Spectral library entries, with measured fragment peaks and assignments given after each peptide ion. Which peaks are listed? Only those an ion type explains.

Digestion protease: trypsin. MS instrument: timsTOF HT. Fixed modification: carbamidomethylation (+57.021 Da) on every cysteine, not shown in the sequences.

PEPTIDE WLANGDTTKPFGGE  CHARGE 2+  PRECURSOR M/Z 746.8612
1492.711(100)[prec] 506.225(22)[y(5)] 1193.546(17)[y(12)] 272.177(16)[a(2)]
300.171(16)[b(2)] 371.207(10)[b(3)] 1008.466(9)[y(10)] 1122.509(9)[y(11)]
735.370(7)[y(7)] 634.320(6)[y(6)] 738.360(5)[prec-H2O++ 13C] 836.418(5)[y(8)]
737.857(5)[prec-H2O++] 1306.624(4)[y(13)] 987.496(4)[b(9)] 640.275(3)[b(6)-NH3]
740.325(3)[b(7)-H2O] 951.433(2)[y(9)] 673.330(2)[b(13)++] 409.175(2)[y(4)]
859.398(2)[b(8)] 617.294(1)[y(6)-NH3] 485.246(1)[b(4)] 1288.625(1)[b(12)]
542.275(1)[b(5)] 488.215(1)[y(5)-H2O] 653.827(1)[y(13)++] 841.389(1)[b(8)-H2O]
How sure: 99%